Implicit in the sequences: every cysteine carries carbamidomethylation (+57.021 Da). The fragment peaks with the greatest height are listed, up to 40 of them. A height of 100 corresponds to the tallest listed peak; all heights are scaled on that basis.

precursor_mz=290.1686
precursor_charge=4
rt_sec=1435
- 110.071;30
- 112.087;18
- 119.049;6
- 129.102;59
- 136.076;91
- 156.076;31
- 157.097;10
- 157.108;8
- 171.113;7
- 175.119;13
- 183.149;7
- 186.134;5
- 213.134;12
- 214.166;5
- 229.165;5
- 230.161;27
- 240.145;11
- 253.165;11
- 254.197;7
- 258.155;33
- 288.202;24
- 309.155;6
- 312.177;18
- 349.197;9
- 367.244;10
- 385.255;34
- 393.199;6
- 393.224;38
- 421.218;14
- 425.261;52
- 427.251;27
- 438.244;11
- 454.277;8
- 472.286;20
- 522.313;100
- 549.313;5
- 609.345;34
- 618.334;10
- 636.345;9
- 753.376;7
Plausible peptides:
1. RTYKSPLRH (confident)
Chemical formula: C51H84N18O13
Protein: Retrotransposon Gag-like protein 6 (RTL6, Q6ICC9)
Annotation: 110.07 (immonium H), 112.09 (immonium R-NH3), 136.08 (immonium Y), 156.08 (y1), 213.13 (y3^2), 230.16 (a2), 240.15 (b2-H2O), 258.16 (b2), 312.18 (y2), 367.24 (int(PLR)), 393.22 (a3), 421.22 (b3), 425.26 (y3), 454.28 (int(SPLR)), 522.31 (y4), 549.31 (b4), 609.35 (y5), 618.33 (b5-H2O), 636.35 (b5)

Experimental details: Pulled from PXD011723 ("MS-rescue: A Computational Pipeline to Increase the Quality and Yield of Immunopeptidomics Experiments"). Sample from Homo sapiens. No digest: the peptides were measured without adding a protease. Analysis was carried out on Orbitrap Fusion Lumos.